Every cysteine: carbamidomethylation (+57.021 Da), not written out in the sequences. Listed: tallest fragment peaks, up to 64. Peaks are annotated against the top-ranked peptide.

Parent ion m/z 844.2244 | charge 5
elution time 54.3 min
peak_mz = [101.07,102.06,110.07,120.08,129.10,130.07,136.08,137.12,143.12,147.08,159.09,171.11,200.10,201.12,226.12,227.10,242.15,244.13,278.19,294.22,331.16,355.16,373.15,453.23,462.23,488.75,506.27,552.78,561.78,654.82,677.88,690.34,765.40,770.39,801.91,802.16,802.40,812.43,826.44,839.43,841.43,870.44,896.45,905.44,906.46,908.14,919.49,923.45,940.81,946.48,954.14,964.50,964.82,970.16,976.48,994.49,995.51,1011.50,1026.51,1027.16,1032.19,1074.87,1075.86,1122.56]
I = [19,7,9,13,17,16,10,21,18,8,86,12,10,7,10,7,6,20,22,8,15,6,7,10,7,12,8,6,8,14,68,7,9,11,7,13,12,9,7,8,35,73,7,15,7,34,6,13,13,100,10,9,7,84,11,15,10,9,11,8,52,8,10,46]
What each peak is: y12^2+ (677.88); y20^3+ (812.43); y21^3+ (841.43); y22^3+ (870.44); y23^3+ (908.14); y24^3+ (946.48); y25^3+ (970.16); y26^3+ (1032.19); y27^3+ (1074.87); b2 (171.11); b7 (765.40); b9 (923.45); b9^2+ (462.23); b10 (994.49); b11 (1122.56); b11^2+ (561.78); b12^2+ (654.82); b13^2+ (690.34); b27^3+ (1011.50); b9-H2O (905.44); b9-H2O^2+ (453.23); b10-H2O (976.48); b10-H2O^2+ (488.75); b11-H2O^2+ (552.78); a2 (143.12); internal-AQ (200.10); internal-VT (201.12); internal-QP (226.12); internal-WAD (373.15); Q immonium (101.07); E immonium (102.06); H immonium (110.07); F immonium (120.08); Y immonium (136.08); W immonium (159.09)
Proposed sequence: AVTLHDQGTAQWADLSSQFYLREEDIGKNRAEVSQPR via the M+1 peak
Certainty: highly likely
Molecular formula: C182H283N55O61; Cleavages seen: 13 of 36; Protein match: Ubiquitin-like modifier-activating enzyme 1 (UBA1, P22314)

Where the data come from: This one is from Homo sapiens. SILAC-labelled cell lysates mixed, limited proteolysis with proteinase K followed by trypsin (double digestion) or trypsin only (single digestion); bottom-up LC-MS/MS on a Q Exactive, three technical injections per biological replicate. Experimental condition: strain: MCF-7; material: cell lysate; method: SILAC, Q Exactive; silac pair: MCF-7 vs MCF-7 control. Cleaved with trypsin. The peptide ions were fragmented by HCD.